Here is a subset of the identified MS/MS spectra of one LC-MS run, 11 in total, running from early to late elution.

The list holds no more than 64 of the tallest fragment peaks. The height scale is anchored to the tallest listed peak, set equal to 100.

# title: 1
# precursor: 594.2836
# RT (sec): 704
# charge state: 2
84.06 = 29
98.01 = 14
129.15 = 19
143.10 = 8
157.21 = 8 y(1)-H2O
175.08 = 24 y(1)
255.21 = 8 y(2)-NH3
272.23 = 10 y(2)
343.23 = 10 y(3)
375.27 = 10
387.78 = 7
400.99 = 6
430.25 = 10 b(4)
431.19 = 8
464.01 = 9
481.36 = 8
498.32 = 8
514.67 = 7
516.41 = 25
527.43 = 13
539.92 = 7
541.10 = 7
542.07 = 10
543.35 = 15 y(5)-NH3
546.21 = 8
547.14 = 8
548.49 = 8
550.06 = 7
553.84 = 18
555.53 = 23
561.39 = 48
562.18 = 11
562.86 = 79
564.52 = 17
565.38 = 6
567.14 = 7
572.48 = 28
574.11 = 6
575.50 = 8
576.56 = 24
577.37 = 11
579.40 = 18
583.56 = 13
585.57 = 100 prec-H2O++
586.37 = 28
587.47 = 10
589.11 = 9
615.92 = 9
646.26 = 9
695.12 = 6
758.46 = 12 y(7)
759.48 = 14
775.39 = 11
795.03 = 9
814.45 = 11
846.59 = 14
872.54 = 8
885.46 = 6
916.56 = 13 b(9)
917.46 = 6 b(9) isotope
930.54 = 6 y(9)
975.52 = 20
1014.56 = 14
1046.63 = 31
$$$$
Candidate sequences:
1. TRGDTPGC[Carbamidomethyl]APR - 99%
Theoretical neutral mass: 1186.5513 Da
From protein: C3H1-type domain-containing protein (TGME49_306400, S8G6X4)
Residues whose order the peaks leave open: T1-R2, G3-D4, T5-C8

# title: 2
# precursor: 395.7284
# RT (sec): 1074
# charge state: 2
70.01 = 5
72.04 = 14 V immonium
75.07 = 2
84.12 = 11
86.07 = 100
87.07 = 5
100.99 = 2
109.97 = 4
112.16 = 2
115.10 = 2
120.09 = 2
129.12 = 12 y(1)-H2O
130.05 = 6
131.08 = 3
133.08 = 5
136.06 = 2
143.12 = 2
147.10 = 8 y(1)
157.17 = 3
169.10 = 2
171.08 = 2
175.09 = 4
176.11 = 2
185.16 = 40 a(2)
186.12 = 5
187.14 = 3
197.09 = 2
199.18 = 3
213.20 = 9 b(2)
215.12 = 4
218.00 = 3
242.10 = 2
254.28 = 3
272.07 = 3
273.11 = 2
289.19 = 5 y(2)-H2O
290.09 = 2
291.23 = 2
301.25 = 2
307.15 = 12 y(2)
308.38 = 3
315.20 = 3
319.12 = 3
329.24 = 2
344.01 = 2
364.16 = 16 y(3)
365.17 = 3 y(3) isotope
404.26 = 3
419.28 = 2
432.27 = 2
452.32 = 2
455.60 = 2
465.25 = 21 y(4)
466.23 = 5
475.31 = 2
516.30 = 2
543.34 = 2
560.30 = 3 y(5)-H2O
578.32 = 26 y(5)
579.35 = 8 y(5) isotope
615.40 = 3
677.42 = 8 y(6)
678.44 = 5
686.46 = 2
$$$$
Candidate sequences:
1. IVLTGC[Carbamidomethyl]K - 99%
Theoretical neutral mass: 789.4419 Da
From protein: Rhoptry neck protein RON5 (RON5, S8ERS3)
Residues whose order the peaks leave open: none

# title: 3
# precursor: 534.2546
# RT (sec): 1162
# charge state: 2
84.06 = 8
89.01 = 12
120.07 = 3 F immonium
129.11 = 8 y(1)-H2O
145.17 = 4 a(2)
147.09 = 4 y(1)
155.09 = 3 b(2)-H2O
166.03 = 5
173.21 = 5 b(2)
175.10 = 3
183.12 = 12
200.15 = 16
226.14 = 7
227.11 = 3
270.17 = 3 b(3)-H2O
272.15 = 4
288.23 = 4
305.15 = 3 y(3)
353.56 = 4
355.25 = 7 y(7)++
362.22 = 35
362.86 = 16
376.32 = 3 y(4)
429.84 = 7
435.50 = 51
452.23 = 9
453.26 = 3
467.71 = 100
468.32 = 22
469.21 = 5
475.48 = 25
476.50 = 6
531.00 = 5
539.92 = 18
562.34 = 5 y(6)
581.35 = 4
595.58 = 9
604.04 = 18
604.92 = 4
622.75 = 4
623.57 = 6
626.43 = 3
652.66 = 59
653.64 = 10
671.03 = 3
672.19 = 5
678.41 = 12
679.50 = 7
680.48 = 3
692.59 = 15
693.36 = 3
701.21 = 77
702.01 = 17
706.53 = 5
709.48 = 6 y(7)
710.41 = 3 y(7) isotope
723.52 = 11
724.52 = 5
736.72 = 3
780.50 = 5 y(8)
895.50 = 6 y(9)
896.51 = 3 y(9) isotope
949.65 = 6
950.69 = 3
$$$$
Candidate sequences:
1. ATDAFADAASK - 90%
Theoretical neutral mass: 1066.4931 Da
From protein: Uncharacterized protein (TGME49_256840, S8F3I2)
Residues whose order the peaks leave open: A1-T2, A6-D7, A9-S10

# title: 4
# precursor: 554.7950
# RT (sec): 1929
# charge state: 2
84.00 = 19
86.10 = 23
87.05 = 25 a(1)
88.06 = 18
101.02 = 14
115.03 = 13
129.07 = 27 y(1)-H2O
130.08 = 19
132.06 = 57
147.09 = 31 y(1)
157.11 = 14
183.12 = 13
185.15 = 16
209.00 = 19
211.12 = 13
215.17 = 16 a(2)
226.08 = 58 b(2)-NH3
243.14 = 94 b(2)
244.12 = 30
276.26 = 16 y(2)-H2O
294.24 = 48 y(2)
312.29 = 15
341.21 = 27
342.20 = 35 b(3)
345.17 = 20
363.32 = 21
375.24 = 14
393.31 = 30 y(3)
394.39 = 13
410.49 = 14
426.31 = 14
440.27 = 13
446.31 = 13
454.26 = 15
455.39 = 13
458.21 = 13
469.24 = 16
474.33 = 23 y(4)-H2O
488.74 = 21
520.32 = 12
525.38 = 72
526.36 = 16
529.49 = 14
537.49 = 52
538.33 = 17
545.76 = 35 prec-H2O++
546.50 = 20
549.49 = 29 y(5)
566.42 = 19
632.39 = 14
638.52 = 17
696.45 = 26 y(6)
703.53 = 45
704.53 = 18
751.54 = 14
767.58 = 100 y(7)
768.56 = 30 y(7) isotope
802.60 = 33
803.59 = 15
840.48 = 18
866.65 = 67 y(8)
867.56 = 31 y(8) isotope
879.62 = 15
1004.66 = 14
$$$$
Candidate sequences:
1. NQVAM[Oxidation]GVVFK - 99%
Theoretical neutral mass: 1107.5747 Da
From protein: Thioredoxin domain-containing protein (TGME49_204480, S8F2N8)
Residues whose order the peaks leave open: N1-Q2, G6-V7

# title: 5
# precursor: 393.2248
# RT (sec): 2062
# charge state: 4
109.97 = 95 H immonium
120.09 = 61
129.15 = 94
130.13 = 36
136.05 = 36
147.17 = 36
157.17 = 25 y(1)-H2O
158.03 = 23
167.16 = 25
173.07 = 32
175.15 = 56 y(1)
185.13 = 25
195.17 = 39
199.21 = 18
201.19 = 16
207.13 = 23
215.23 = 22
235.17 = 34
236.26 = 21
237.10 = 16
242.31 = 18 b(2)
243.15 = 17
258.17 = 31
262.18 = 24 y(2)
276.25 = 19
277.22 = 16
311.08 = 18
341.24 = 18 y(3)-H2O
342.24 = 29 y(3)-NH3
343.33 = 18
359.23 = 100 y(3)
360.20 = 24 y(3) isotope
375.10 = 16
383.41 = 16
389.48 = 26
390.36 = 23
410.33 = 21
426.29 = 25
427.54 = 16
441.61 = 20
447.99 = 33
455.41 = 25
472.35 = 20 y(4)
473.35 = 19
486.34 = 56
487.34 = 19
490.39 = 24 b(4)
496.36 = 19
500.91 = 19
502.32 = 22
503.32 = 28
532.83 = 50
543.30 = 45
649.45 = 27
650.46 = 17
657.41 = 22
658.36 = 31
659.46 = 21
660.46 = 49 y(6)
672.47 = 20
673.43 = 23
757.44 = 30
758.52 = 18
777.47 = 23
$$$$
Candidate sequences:
1. KLTM[Oxidation]LLGHSTLPSR - 99%
Theoretical neutral mass: 1568.8708 Da
From protein: Eukaryotic initiation factor-3 subunit 10, putative (TGME49_201680, S8GP08)
Residues whose order the peaks leave open: K1-L2, T3-M4, L5-H8, S9-T10

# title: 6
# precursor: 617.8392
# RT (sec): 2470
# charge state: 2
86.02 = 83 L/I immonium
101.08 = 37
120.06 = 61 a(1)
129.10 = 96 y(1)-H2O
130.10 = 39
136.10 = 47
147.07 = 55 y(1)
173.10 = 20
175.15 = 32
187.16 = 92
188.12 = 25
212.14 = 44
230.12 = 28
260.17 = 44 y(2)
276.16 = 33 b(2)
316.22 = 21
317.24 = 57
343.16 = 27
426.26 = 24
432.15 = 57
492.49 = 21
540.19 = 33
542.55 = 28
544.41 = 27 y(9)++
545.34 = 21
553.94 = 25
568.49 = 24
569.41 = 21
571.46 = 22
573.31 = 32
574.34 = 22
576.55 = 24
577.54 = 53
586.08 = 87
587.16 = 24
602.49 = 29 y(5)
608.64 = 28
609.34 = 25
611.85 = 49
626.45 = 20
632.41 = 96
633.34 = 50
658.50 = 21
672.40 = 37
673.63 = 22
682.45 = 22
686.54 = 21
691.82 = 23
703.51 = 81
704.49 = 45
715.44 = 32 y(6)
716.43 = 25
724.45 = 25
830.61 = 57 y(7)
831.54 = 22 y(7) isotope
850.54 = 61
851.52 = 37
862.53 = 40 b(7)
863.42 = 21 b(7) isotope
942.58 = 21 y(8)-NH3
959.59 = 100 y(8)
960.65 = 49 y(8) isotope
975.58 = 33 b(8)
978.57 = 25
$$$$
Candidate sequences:
1. M[Oxidation]KEDLTQLIK - 99%
Theoretical neutral mass: 1233.6639 Da
From protein: Rhoptry neck protein RON3 (RON3, S8EX30)
Residues whose order the peaks leave open: T6-Q7

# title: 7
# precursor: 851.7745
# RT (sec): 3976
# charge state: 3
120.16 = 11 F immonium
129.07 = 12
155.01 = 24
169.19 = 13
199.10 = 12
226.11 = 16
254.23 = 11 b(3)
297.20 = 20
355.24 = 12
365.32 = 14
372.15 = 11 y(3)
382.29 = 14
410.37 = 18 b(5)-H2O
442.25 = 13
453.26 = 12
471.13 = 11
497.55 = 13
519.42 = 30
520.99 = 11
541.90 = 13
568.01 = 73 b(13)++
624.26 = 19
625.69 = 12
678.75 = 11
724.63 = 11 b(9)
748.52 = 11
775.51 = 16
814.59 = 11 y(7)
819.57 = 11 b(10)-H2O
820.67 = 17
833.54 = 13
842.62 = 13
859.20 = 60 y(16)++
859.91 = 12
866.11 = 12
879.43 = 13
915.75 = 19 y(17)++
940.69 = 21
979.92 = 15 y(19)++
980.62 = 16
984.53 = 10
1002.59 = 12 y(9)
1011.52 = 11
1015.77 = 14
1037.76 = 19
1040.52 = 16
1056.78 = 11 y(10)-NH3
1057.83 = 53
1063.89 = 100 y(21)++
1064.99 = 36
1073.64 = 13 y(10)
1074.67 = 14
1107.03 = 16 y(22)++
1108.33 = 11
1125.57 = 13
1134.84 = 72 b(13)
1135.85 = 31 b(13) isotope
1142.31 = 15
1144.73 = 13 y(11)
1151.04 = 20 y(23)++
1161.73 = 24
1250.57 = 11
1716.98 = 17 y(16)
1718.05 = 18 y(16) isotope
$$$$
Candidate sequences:
1. GPVSSPAGALPEAFQAATSQGTRPQK - 99%
Theoretical neutral mass: 2552.2983 Da
From protein: Hydrolase, NUDIX family protein (TGME49_227450, S8GFM7)
Residues whose order the peaks leave open: G1-V3, P6-A7, G8-A9, P11-A13, F14-Q15, T18-S19, Q20-R23, P24-K26

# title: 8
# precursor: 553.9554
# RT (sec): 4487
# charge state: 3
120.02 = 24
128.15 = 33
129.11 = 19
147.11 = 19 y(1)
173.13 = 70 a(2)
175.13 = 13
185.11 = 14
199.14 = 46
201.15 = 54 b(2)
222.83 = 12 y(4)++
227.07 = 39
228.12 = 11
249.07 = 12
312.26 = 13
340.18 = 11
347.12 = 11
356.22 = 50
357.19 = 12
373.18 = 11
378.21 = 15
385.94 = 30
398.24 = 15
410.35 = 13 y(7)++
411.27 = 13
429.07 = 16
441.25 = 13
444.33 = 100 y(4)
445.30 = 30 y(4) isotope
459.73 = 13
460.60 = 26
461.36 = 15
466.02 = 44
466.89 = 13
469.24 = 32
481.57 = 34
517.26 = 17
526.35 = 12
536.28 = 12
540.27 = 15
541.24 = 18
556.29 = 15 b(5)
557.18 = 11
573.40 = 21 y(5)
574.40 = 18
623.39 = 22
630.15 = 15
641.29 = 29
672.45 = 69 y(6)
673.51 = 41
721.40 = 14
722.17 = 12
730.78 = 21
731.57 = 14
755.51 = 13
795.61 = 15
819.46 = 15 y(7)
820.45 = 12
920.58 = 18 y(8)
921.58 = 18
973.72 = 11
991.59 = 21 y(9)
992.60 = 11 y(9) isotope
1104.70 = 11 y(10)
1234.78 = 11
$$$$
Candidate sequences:
1. VTPEELATM[Oxidation]VEPSLK - 99%
Theoretical neutral mass: 1658.8437 Da
From protein: Rhoptry kinase family protein ROP11 (Incomplete catalytic triad) (ROP11, S8G6C2)
Residues whose order the peaks leave open: V1-T2, P3-E5, P12-L14

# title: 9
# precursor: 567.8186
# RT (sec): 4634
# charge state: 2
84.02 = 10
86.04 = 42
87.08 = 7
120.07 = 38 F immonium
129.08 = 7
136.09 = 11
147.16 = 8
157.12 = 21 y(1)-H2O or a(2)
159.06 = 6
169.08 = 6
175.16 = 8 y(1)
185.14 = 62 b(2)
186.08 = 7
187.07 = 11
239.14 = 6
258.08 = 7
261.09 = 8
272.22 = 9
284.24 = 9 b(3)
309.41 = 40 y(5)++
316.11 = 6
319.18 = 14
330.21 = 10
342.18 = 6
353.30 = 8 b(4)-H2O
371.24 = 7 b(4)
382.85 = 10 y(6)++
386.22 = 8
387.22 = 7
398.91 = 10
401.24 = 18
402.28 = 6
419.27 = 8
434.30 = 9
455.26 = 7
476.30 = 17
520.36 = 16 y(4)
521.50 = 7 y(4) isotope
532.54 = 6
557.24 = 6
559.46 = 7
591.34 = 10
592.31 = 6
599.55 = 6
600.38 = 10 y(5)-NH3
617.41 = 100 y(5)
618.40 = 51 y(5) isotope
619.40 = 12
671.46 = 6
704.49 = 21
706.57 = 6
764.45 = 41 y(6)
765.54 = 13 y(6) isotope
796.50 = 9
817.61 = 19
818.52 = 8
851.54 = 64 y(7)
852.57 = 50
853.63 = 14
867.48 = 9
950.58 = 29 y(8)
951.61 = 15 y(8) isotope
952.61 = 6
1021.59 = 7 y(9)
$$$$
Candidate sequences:
1. LAVSFPPFTR - 99%
Theoretical neutral mass: 1133.6233 Da
From protein: Uncharacterized protein (TGME49_258090, S8GBZ2)
Residues whose order the peaks leave open: P7-T9

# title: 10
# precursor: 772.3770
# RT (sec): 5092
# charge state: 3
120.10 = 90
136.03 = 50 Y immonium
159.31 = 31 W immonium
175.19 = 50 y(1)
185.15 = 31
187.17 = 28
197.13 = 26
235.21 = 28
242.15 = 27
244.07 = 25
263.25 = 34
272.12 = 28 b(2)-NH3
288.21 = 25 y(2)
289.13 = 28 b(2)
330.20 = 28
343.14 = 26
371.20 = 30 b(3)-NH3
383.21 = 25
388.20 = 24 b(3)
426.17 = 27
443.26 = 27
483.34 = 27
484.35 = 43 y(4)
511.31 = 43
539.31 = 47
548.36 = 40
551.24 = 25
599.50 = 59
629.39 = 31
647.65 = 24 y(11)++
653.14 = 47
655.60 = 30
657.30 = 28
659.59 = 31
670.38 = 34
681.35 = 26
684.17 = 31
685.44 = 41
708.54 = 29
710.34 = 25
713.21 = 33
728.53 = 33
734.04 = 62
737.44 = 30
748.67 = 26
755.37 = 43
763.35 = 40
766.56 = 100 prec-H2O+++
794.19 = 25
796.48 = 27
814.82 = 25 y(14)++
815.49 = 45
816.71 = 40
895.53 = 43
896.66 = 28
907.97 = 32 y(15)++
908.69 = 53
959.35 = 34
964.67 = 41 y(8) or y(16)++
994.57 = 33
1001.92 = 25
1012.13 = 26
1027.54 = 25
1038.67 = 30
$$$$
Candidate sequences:
1. QC[Carbamidomethyl]VIWYGDLSEDDHLPVIR - 99%
Theoretical neutral mass: 2314.1052 Da
From protein: Uncharacterized protein (TGME49_209890, A0A125YZQ5)
Residues whose order the peaks leave open: Q1-C2, Y6-D8, L9-L15, P16-V17

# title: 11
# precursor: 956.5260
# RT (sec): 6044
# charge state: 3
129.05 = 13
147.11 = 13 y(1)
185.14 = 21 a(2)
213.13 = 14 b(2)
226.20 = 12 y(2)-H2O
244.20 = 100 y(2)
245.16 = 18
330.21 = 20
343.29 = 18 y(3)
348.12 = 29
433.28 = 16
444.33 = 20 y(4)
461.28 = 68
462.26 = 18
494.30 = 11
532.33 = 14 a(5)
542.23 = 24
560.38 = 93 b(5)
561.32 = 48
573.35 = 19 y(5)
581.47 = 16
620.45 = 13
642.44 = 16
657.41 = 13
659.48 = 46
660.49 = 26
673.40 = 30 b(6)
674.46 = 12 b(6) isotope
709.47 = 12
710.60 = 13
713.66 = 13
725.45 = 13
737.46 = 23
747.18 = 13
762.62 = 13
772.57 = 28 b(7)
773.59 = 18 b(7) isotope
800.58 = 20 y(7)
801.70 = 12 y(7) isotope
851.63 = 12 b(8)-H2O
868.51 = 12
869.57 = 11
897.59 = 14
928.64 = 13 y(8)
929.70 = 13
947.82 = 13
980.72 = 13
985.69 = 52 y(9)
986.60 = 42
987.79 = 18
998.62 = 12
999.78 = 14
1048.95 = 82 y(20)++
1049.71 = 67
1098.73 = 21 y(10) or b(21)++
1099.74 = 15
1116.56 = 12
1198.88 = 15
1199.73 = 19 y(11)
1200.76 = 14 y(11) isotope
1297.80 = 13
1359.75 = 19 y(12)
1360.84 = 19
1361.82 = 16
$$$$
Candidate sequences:
1. VIPSYIVPPVSLSGVC[Carbamidomethyl]TLGQQVETVPK - 99%
Theoretical neutral mass: 2866.5514 Da
From protein: Uncharacterized protein (TGME49_286230, S8GGR3)
Residues whose order the peaks leave open: V1-I2, P3-Y5, P8-V15, T17-L18, Q21-V22

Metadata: The analysed material came from Toxoplasma gondii. The digestion used trypsin. The mass spectrometer used for acquisition was Orbitrap Eclipse. Fragment tolerance: 0.5 m/z.